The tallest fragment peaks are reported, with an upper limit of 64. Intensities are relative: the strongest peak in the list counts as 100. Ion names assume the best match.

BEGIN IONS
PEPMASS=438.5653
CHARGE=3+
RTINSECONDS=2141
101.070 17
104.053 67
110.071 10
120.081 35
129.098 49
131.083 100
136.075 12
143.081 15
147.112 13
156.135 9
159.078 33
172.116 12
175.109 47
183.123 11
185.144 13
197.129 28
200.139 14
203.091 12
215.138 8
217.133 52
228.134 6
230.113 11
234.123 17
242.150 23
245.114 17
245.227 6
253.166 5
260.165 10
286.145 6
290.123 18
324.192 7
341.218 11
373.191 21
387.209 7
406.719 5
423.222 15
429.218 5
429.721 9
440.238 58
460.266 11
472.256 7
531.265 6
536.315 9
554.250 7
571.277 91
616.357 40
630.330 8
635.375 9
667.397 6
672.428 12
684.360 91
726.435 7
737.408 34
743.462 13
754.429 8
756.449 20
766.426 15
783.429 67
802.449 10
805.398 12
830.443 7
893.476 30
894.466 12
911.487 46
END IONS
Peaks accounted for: a2 = 131.08, y6 = 684.36, y5 = 571.28, y7 = 783.43, immonium M = 104.05, y4 = 440.24, y8 = 911.49, b2 = 159.08, int. IQ = 242.15, int. MIQ = 373.19, b3 = 290.12, immonium Q = 101.07, int. QV-CO = 200.14, y8-NH3 = 894.47, int. IQV = 341.22, immonium H = 110.07, b6 = 630.33, y5-NH3 = 554.25, int. MIQV = 472.26, int. QV = 228.13, b5 = 531.27, y5^2 = 286.15
Peptide: SAMIQVLMAGHR
Confidence: very high
Modifications: none; Backbone bonds with an ion: 7 of 11; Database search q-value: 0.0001; Order not shown by the fragments: S1-A2, A9-R12

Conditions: Digestion enzyme: trypsin.